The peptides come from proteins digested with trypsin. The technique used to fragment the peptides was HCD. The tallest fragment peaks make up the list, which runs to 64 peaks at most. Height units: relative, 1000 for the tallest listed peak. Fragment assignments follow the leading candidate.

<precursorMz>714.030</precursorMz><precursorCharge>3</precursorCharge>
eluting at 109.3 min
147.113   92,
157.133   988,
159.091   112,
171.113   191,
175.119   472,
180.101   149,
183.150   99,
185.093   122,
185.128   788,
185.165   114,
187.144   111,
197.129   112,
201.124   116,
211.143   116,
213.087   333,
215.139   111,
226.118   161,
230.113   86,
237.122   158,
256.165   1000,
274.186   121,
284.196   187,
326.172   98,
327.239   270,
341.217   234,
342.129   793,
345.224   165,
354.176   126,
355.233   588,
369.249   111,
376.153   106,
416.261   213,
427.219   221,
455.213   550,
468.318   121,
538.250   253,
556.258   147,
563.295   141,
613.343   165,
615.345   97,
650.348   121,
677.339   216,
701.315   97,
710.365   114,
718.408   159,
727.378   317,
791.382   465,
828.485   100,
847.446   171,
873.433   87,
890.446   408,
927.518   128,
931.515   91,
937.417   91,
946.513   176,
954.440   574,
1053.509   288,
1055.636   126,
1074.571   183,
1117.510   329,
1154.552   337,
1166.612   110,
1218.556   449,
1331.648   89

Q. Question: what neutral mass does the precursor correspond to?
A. 2139.068 Da. Working: subtract the proton mass 1.00728 from the m/z, then multiply by 3.

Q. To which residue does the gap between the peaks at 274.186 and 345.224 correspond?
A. A difference of 71.038 is observed; it matches alanine (A), residue mass 71.037.

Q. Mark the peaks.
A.
| m/z | ion |
|---|---|
| 157.13 | a2+ |
| 171.11 | int. AV |
| 175.12 | y1+ |
| 183.15 | int. LP-CO |
| 185.09 | int. PD-CO |
| 185.13 | b2+ |
| 187.14 | int. IT-CO |
| 197.13 | int. IT-H2O |
| 211.14 | int. LP |
| 213.09 | int. PD |
| 215.14 | int. IT |
| 256.17 | b3+ |
| 274.19 | y2+ |
| 284.20 | int. IAV |
| 326.17 | int. LPD |
| 327.24 | a4+ |
| 342.13 | int. PDE |
| 345.22 | y3+ |
| 355.23 | b4+ |
| 416.26 | y4+ |
| 455.21 | int. LPDE |
| 468.32 | b5+ |
| 556.26 | int. PDEIT |
| 563.30 | y5+ |
| 613.34 | y6-CH4SO+ |
| 677.34 | y6+ |
| 791.38 | y7+ |
| 890.45 | y8-CH4SO+ |
| 937.42 | y8-NH3+ |
| 954.44 | y8+ |
| 1053.51 | y9-CH4SO+ |
| 1117.51 | y9+ |
| 1154.55 | y10-CH4SO+ |
| 1218.56 | y10+ |
| 1331.65 | y11+ |

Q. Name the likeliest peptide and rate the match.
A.
  AIAVLPDEITYYNNM[Oxidation]AAVR	firm, 99%

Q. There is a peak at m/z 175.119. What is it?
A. That peak, m/z 175.119, is y1+: the last residue (R), charge 1+.